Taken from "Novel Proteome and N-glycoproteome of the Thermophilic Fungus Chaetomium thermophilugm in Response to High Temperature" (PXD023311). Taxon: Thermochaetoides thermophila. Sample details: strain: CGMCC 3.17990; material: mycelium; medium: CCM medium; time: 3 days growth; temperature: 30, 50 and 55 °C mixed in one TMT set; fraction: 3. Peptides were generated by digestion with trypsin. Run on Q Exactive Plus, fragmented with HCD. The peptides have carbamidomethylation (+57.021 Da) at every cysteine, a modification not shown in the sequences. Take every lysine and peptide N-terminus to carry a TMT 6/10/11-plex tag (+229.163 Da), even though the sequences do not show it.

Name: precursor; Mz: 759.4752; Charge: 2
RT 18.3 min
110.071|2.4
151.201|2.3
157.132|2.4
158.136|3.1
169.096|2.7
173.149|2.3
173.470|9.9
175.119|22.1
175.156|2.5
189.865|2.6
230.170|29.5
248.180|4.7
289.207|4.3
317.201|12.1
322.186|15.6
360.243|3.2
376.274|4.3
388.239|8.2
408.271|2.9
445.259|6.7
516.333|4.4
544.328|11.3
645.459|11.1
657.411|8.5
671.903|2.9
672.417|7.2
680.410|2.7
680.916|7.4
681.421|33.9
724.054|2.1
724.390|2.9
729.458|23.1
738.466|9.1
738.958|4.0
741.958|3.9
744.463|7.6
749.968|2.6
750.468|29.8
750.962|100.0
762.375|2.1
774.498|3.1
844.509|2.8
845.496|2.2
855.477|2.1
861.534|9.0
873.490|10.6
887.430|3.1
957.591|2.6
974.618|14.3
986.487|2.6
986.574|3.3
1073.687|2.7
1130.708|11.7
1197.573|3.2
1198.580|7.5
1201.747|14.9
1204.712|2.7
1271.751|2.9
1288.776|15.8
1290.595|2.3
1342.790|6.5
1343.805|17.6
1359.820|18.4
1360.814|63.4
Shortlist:
1) SAGVLSEIKR (confident, 99%)
Formula: C61[13C]8H122N16[15N]2O19 | Matched intensity: 52% | Source protein: Glucanase (CTHT_0031000, G0S477) | Organism: Chaetomium thermophilum | Precursor neutral mass: 1516.936 Da
Explained peaks:
175.119: y1
645.459: y3
774.498: y4
861.534: y5
974.618: y6
1073.687: y7
1130.708: y8
1201.747: y9
317.201: b1
388.239: b2
445.259: b3
544.328: b4
657.411: b5
873.490: b7
986.574: b8
672.417: b9(2+)
844.509: y5-NH3
957.591: y6-NH3
855.477: b7-H2O
289.207: a1
360.243: a2
516.333: a4
845.496: a7
750.468: precursor-H2O(2+)
750.962: precursor-NH3(2+)
230.170: cleaved tag